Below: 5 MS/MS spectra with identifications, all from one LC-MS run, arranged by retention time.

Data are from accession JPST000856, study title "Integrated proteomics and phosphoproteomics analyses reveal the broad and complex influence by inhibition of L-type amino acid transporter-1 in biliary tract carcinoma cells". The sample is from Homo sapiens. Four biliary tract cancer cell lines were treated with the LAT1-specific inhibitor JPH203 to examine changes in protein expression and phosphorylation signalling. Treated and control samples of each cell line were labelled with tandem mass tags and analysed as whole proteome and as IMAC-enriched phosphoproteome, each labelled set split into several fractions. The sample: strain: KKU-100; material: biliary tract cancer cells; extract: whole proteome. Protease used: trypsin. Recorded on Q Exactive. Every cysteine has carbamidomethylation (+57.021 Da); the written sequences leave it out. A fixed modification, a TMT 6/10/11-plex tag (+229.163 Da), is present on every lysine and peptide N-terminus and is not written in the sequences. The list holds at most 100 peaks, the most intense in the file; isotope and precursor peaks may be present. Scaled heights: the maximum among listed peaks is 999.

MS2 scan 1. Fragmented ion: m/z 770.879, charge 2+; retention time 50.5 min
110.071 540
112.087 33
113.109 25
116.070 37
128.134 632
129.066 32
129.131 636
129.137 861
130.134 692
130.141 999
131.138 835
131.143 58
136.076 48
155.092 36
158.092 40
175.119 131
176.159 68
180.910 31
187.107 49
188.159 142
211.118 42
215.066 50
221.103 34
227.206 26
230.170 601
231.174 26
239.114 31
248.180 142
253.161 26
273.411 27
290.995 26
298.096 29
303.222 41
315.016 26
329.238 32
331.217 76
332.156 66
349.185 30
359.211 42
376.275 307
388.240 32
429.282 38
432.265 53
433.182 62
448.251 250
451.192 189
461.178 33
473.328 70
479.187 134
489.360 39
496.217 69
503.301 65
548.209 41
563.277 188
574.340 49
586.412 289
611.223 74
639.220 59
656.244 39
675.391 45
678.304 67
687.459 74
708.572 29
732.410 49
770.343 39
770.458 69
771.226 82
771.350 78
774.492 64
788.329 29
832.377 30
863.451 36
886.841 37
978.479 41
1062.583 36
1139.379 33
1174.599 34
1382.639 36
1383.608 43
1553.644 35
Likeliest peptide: TTAATGMN(deam)DVSSR (confidence 90%)
From protein: Kinesin-like protein KIF16B (KIF16B, Q96L93); Residues: 210-222
Interpreted peaks: 130.14 reporter ion, 129.14 reporter ion, 131.14 reporter ion, 130.13 reporter ion, 129.13 reporter ion, 128.13 reporter ion, 230.17 whole tag, 448.25 y4, 563.28 y5, 175.12 y1, 331.22 b1, 678.30 y6, 332.16 y3-17, 503.30 b3, 131.14 reporter ion, 432.27 b2, 574.34 b4, 732.41 b6, 675.39 b5, 978.48 b8, 303.22 a1, 158.09 y1-17, 863.45 b7, 112.09 immonium R-17, 349.19 y3, 231.17 whole tag M+1

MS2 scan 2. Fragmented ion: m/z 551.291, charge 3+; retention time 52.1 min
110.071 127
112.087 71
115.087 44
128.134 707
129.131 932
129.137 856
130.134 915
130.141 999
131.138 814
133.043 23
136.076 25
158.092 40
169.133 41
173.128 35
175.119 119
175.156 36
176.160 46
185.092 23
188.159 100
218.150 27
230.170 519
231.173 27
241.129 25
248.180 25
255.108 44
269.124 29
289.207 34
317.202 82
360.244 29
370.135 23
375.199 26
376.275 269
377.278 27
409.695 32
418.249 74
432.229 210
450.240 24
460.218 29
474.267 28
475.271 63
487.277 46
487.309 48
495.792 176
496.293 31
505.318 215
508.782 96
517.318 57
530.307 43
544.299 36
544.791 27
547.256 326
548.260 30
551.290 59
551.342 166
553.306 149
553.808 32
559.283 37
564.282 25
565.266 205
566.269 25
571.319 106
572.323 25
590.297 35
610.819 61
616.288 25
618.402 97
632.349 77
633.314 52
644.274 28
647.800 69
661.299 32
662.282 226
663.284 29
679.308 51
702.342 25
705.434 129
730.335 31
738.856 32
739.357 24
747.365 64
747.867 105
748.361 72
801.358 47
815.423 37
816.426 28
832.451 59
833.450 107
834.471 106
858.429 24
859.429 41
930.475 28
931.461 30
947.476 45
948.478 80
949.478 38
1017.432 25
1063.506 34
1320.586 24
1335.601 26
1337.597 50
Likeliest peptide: SDDN(deam)RESLEK (confidence 99%)
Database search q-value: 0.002; From protein: UMP-CMP kinase (CMPK1, P30085); Residues: 141-150
Interpreted peaks: 130.14 reporter ion, 129.13 reporter ion, 130.13 reporter ion, 129.14 reporter ion, 131.14 reporter ion, 128.13 reporter ion, 230.17 whole tag, 547.26 b3, 376.28 y1, 662.28 b4, 505.32 y2, 432.23 b2, 565.27 b8-18^2, 495.79 y6^2, 553.31 y7^2, 705.43 y4, 834.47 y5, 618.40 y3, 317.20 b1, 112.09 immonium R-17, 610.82 y8^2, 551.29 precursor^3, 487.31 y2-18, 801.36 b5-17, 487.28 y6-17^2, 544.30 y7-18^2, 289.21 a1, 553.81 y7^2 M+1, 409.70 b5^2, 496.29 y6^2 M+1, 548.26 b3 M+1, 663.28 b4 M+1, 644.27 b4-18, 231.17 whole tag M+1, 544.79 y7-17^2, 377.28 y1 M+1, 1017.43 b7-17

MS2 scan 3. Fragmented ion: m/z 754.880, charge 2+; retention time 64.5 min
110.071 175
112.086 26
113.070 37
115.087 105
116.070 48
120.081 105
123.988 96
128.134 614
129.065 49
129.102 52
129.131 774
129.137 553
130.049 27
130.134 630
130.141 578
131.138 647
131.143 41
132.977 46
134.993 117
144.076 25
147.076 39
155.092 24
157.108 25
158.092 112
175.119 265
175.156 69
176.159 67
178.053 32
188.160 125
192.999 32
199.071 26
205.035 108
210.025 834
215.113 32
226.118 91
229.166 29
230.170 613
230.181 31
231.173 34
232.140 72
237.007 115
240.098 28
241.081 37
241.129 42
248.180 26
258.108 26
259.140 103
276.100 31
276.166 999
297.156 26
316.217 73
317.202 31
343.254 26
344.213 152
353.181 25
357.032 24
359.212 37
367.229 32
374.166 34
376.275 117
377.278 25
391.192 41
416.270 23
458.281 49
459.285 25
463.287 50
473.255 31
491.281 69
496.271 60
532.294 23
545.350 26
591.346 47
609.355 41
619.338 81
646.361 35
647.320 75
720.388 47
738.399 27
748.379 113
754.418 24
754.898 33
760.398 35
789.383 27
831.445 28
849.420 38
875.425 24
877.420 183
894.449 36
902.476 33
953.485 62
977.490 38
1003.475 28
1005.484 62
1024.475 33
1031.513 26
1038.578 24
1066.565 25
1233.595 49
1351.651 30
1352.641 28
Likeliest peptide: NFQEEQIN(deam)TR (confidence 99%)
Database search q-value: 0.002; From protein: DnaJ homolog subfamily C member 10 (DNAJC10, Q8IXB1); Residues: 757-766
Interpreted peaks: 276.17 y2, 129.13 reporter ion, 131.14 reporter ion, 130.13 reporter ion, 128.13 reporter ion, 230.17 whole tag, 130.14 reporter ion, 129.14 reporter ion, 175.12 y1, 877.42 b5, 344.21 b1, 748.38 b4, 158.09 y1-17, 120.08 immonium F, 259.14 y2-17, 619.34 b3, 316.22 a1, 491.28 b2, 1005.48 b6, 463.29 a2, 1233.60 b8, 720.39 a4, 591.35 a3, 131.14 reporter ion, 391.19 y3, 977.49 a6, 231.17 whole tag M+1, 374.17 y3-17, 112.09 immonium R-17, 157.11 y1-18

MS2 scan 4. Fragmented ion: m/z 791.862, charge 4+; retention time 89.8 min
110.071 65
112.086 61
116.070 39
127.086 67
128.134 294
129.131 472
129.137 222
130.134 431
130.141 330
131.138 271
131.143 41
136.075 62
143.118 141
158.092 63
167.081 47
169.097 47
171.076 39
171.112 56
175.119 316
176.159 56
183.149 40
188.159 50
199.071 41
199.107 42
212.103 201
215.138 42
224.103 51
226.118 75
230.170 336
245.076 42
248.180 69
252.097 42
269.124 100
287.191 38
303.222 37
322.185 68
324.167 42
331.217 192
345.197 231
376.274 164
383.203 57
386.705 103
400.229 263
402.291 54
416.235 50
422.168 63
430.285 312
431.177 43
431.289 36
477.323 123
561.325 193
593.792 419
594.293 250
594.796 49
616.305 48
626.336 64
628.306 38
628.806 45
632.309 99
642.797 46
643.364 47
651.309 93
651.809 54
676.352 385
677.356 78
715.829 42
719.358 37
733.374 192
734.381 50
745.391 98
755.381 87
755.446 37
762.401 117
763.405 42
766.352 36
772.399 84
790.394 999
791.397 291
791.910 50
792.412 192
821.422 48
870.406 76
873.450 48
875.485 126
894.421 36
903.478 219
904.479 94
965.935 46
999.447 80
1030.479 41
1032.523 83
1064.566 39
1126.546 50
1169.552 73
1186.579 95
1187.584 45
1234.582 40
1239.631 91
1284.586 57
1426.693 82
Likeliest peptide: TVMDGGLESDGPNMTEN(deam)GLEDESRPQR (confidence 99%)
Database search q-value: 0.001; From protein: RNA-binding protein FXR2 (FXR2, P51116); Residues: 558-584
Interpreted peaks: 129.13 reporter ion, 130.13 reporter ion, 593.79 y10^2, 676.35 b4, 230.17 whole tag, 130.14 reporter ion, 175.12 y1, 430.29 b2, 128.13 reporter ion, 131.14 reporter ion, 400.23 y3, 594.29 y10^2 M+1, 129.14 reporter ion, 903.48 b7, 212.10 int PN, 561.33 b3, 331.22 b1, 733.37 b5, 143.12 int GL-28, 875.49 a7, 386.71 y6^2, 269.12 int GPN, 1186.58 y10, 904.48 b7 M+1, 651.31 y11^2, 755.38 y6-17, 772.40 y6, 1032.52 b8, 999.45 y8-17, 677.36 b4 M+1, 870.41 y7-17, 226.12 int PQ, 1169.55 y10-17, 322.19 y5^2, 626.34 y5-17, 158.09 y1-17, 112.09 immonium R-17, 383.20 y3-17, 1284.59 y11-17, 171.11 int GL, 651.81 y11^2 M+1, 402.29 a2, 734.38 b5 M+1, 594.80 y10^2 M+2, 643.36 y5, 965.94 y17^2, 642.80 y11-17^2, 1187.58 y10 M+1, 245.08 int EN(deam), 715.83 y12^2, 131.14 reporter ion, 1234.58 b10, 303.22 a1, 766.35 y13^2, 431.29 b2 M+1

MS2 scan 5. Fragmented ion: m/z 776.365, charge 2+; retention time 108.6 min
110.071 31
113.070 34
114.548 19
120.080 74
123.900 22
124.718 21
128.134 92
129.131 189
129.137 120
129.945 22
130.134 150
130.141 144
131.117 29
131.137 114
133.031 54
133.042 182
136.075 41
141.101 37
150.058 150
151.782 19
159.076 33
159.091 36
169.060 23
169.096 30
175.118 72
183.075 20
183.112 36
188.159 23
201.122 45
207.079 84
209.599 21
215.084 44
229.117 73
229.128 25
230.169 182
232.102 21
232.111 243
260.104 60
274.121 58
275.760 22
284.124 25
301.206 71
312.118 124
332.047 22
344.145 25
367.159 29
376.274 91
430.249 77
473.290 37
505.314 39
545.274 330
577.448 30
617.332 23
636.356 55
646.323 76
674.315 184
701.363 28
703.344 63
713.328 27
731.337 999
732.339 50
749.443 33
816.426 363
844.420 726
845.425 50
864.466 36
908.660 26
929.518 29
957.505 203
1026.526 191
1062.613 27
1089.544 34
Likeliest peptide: AEDEGIICVEGM (confidence 99%)
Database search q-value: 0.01; From protein: Dihydrolipoyl dehydrogenase, mitochondrial (DLD, P09622); Residues: 366-377; Peptide ends: one end was not made by the enzyme
Interpreted peaks: 731.34 b5, 844.42 b6, 816.43 a6, 545.27 b3, 232.11 int CV-28, 957.51 b7, 129.13 reporter ion, 674.32 b4, 230.17 whole tag, 133.04 immonium C(cam), 130.13 reporter ion, 150.06 y1, 130.14 reporter ion, 129.14 reporter ion, 131.14 reporter ion, 128.13 reporter ion, 207.08 y2, 430.25 b2, 646.32 a4, 229.12 int VE, 301.21 b1, 703.34 a5, 260.10 int CV, 274.12 int IC, 732.34 b5 M+1, 845.43 b6 M+1, 201.12 int VE-28, 713.33 b5-18